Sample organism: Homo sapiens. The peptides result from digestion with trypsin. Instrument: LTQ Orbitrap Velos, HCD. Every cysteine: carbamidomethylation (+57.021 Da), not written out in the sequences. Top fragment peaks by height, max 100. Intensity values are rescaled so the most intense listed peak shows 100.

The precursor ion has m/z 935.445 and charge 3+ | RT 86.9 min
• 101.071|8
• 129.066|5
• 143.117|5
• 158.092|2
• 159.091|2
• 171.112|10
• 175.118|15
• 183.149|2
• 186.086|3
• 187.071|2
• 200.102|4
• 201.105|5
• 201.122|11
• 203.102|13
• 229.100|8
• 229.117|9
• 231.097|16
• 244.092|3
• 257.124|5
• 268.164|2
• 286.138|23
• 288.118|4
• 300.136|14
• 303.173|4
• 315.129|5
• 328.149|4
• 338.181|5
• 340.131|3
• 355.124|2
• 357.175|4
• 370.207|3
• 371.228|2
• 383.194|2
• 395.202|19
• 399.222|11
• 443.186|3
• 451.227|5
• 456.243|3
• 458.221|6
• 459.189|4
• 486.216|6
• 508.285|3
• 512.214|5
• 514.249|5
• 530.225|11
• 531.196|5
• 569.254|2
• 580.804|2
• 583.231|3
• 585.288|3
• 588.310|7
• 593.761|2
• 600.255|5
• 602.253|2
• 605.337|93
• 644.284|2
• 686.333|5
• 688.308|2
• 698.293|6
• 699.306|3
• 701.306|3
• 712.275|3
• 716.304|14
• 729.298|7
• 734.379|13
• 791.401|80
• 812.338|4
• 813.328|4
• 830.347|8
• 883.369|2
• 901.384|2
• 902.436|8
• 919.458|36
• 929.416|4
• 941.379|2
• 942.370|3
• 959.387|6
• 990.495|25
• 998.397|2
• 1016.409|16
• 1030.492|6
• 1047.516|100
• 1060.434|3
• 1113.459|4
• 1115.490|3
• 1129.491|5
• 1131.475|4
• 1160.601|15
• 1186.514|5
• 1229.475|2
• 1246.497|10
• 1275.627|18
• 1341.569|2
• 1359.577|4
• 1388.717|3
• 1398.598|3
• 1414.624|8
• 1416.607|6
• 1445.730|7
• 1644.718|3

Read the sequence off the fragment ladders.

The precursor has m/z 935.445 and charge 3+, which gives a neutral mass of 2803.313 Da.

y ladder (C-terminus first), start = water + proton (19.018):
y1 175.118: +156.100 = R
y2 338.181: +163.063 = Y
y3 395.202: +57.021 = G
y4 508.285: +113.083 = L/I
y5 605.337: +97.052 = P
y6 734.379: +129.042 = E
y7 791.401: +57.022 = G
y8 919.458: +128.057 = Q
y9 990.495: +71.037 = A
y10 1047.516: +57.021 = G
y11 1160.601: +113.085 = L/I
y12 1275.627: +115.026 = D
y13 1388.717: +113.090 = L/I
y14 1445.730: +57.013 = G
Spacing between the final y ion and MH+: 1358.59 = a stretch that the mass alone does not identify

The b ladder begins at 1.007 (a proton) and is read from the N-terminus:
b2 231.097: +230.090 = a gap, perhaps E + T, or M + V
b3 328.149: +97.052 = P
b4 459.189: +131.040 = M
b5 530.225: +71.036 = A
b6 716.304: +186.079 = W
b7 830.347: +114.043 = N
b8 959.387: +129.040 = E
b9 1060.434: +101.047 = T
b10 1131.475: +71.041 = A
b11 1246.497: +115.022 = D
b12 1359.577: +113.080 = L/I
b13 1416.607: +57.030 = G
b15 1644.718: +228.111 = a gap, perhaps D + L/I, or E + V, or M + P

The steps fix <230.090>PMAWNETADLGLDLGAQGEPLGYR, where a mass stands for residues that they leave open. Read L as L or I.

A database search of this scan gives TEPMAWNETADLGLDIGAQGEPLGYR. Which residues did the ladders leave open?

230.090 Da is TE, whose residues add up to 230.090.
Calculated mass 2803.312 Da; observed 2803.313 Da.

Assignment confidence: 99%
Peaks accounted for:
| m/z | ion |
|---|---|
| 175.118 | y1 |
| 338.181 | y2 |
| 395.202 | y3 |
| 508.285 | y4 |
| 605.337 | y5 |
| 303.173 | y5++ |
| 734.379 | y6 |
| 791.401 | y7 |
| 919.458 | y8 |
| 990.495 | y9 |
| 1047.516 | y10 |
| 1160.601 | y11 |
| 580.804 | y11++ |
| 1275.627 | y12 |
| 1388.717 | y13 |
| 1445.730 | y14 |
| 231.097 | b2 |
| 328.149 | b3 |
| 459.189 | b4 |
| 530.225 | b5 |
| 716.304 | b6 |
| 830.347 | b7 |
| 959.387 | b8 |
| 1060.434 | b9 |
| 1131.475 | b10 |
| 1246.497 | b11 |
| 1359.577 | b12 |
| 1416.607 | b13 |
| 1644.718 | b15 |
| 158.092 | y1-NH3 |
| 588.310 | y5-NH3 |
| 902.436 | y8-NH3 |
| 451.227 | y8-H2O++ |
| 1030.492 | y10-NH3 |
| 512.214 | b5-H2O |
| 698.293 | b6-H2O |
| 812.338 | b7-H2O |
| 941.379 | b8-H2O |
| 942.370 | b8-NH3 |
| 1113.459 | b10-H2O |
| 1229.475 | b11-NH3 |
| 1341.569 | b12-H2O |
| 1398.598 | b13-H2O |
| 203.102 | a2 |
| 688.308 | a6 |
| 129.066 | GA internal |
| 143.117 | LG-CO internal |
| 171.112 | LG internal |
| 186.086 | QG internal |
| 187.071 | AD internal |
| 200.102 | AQ internal |
| 201.105 | PM-CO internal |
| 201.122 | DL-CO internal |
| 229.100 | PM internal |
| 229.117 | DL internal |
| 244.092 | NE internal |
| 257.124 | GAQ internal |
| 268.164 | PLG internal |
| 286.138 | DLG internal |
| 288.118 | TAD internal |
| 300.136 | PMA internal |
| 315.129 | QGE internal |
| 357.175 | ADLG internal |
| 370.207 | IGAQ internal |
| 399.222 | DLGL internal |
| 486.216 | PMAW internal |
| 600.255 | PMAWN internal |
| 729.298 | PMAWNE internal |
| 101.071 | imm Q |
| 159.091 | imm W |